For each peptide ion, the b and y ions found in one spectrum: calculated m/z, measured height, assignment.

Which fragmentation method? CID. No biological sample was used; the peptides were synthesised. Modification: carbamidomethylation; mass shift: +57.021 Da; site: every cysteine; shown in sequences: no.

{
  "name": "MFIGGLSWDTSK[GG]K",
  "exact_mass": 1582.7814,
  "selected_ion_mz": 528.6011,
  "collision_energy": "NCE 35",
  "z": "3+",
  "ms2": {"653.344": [100, "y11^2"],"596.801": [39, "y10^2"],"726.878": [32, "y12^2"],"279.116": [14, "b2"],"692.357": [12, "y5"],"577.330": [8, "y4"],"439.722": [7, "y6^2"],"483.238": [7, "y7^2"],"476.283": [6, "y3"],"568.291": [6, "y9^2"],"619.327": [6, "b6"],"392.200": [5, "b3"],"706.359": [4, "b7"],"346.682": [3, "y5^2"],"389.251": [3, "y2"],"506.243": [3, "b5"],"289.169": [2, "y4^2"],"449.222": [2, "b4"],"878.437": [2, "y6"],"965.469": [2, "y7"],"719.345": [1, "b12^2"]}
}

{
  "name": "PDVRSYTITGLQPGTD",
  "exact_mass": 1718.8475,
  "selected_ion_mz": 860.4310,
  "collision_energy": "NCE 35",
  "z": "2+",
  "ms2": {"1331.695": [100, "b12"],"389.167": [43, "y4"],"1203.637": [26, "b11"],"932.484": [19, "b8"],"788.378": [11, "y8"],"793.912": [11, "b15^2"],"1033.531": [10, "b9"],"517.225": [8, "y5"],"666.351": [5, "b12^2"],"718.352": [4, "b6"],"819.400": [4, "b7"],"1090.553": [4, "b10"],"687.331": [3, "y7"],"714.878": [3, "b13^2"],"743.388": [3, "b14^2"],"468.257": [2, "b4"],"754.391": [2, "y14^2"],"901.463": [2, "y9"],"1002.510": [2, "y10"],"602.322": [1, "b11^2"],"630.309": [1, "y6"]}
}

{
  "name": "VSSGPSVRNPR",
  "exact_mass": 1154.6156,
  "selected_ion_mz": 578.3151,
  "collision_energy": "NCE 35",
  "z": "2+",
  "ms2": {"884.458": [100, "b9"],"485.265": [93, "y9^2"],"542.316": [89, "y4"],"272.172": [77, "y2"],"441.749": [77, "y8^2"],"528.781": [61, "y10^2"],"386.215": [60, "y3"],"770.416": [41, "b8"],"413.238": [24, "y7^2"],"981.511": [24, "b10"],"175.119": [21, "y1"],"825.469": [10, "y7"],"187.108": [9, "b2"],"321.196": [9, "y5^2"],"331.161": [9, "b4"],"641.384": [9, "y5"],"969.522": [9, "y9"],"515.246": [7, "b6"],"428.214": [6, "b5"],"882.490": [6, "y8"],"491.259": [5, "b10^2"],"614.314": [5, "b7"],"728.416": [5, "y6"],"364.712": [1, "y6^2"]}
}

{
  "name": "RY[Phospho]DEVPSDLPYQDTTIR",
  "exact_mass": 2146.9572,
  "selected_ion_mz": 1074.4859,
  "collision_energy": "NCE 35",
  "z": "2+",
  "ms2": {"1106.584": [100, "y9"],"1042.388": [92, "b8"],"1405.696": [54, "y12"],"993.500": [40, "y8"],"743.276": [35, "b5"],"1155.472": [29, "b9"],"515.165": [21, "b3"],"1658.673": [20, "b13"],"490.298": [18, "y4"],"644.208": [16, "b4"],"1633.807": [14, "y14"],"1504.764": [9, "y13"],"1221.611": [4, "y10"],"1415.588": [4, "b11"],"1543.646": [4, "b12"],"605.325": [3, "y5"],"733.384": [3, "y6"],"896.447": [3, "y7"],"1308.643": [3, "y11"],"400.138": [2, "b2"],"840.329": [2, "b6"],"927.361": [2, "b7"],"1973.853": [1, "b16"]}
}

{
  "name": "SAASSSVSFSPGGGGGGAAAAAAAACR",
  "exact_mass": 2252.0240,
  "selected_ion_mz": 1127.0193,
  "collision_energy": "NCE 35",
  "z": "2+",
  "ms2": {"1342.628": [100, "y17"],"1429.660": [57, "y18"],"1663.760": [28, "y20"],"761.372": [12, "y8"],"690.335": [11, "y7"],"832.409": [11, "y9"],"1576.729": [11, "y19"],"619.298": [10, "y6"],"548.261": [9, "y5"],"788.868": [9, "y19^2"],"911.411": [8, "b10"],"1074.511": [8, "y13"],"477.224": [6, "y4"],"671.818": [6, "y17^2"],"1012.466": [6, "y24^2"],"1017.489": [6, "y12"],"1188.554": [6, "y15"],"1245.575": [6, "y16"],"960.468": [5, "y11"],"1492.666": [5, "b19"],"406.187": [4, "y3"],"903.447": [4, "y10"],"1047.985": [4, "y25^2"],"1563.703": [4, "b20"],"1634.740": [4, "b21"],"1705.778": [4, "b22"],"1847.852": [4, "b24"],"824.378": [3, "b9"],"925.434": [3, "y22^2"],"968.950": [3, "y23^2"],"1421.629": [3, "b18"],"1776.815": [3, "b23"],"1918.889": [3, "b25"],"335.150": [2, "y2"],"590.278": [2, "b7"],"677.310": [2, "b8"],"715.334": [2, "y18^2"],"881.918": [2, "y21^2"],"1065.485": [2, "b12"],"1083.503": [2, "y26^2"],"1179.528": [2, "b14"],"1293.571": [2, "b16"],"1762.829": [2, "y21"],"537.759": [1, "y13^2"],"623.291": [1, "y16^2"],"1008.463": [1, "b11"],"1236.549": [1, "b15"],"1350.592": [1, "b17"],"1849.861": [1, "y22"]}
}

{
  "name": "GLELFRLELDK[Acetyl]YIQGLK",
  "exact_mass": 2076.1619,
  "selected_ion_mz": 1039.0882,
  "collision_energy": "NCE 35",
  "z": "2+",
  "ms2": {"1186.647": [100, "b10"],"891.530": [81, "y7"],"958.536": [27, "b8"],"889.514": [26, "y14^2"],"1632.900": [26, "b13"],"1356.752": [22, "b11"],"909.493": [21, "b15^2"],"1519.816": [21, "b12"],"1760.958": [16, "b14"],"1071.620": [15, "b9"],"1119.641": [13, "y9"],"1006.557": [12, "y8"],"721.424": [11, "y6"],"558.361": [10, "y5"],"760.411": [9, "b12^2"],"445.277": [8, "y4"],"716.409": [8, "b6"],"954.035": [7, "y15^2"],"1361.767": [7, "y11"],"317.218": [6, "y3"],"678.880": [6, "b11^2"],"1248.683": [5, "y10"],"1817.980": [5, "b15"],"829.493": [4, "b7"],"1931.064": [4, "b16"],"816.953": [2, "b13^2"],"832.972": [2, "y13^2"],"966.035": [2, "b16^2"],"1010.578": [2, "y16^2"],"1664.937": [2, "y13"],"560.308": [1, "b5"],"1517.869": [1, "y12"]}
}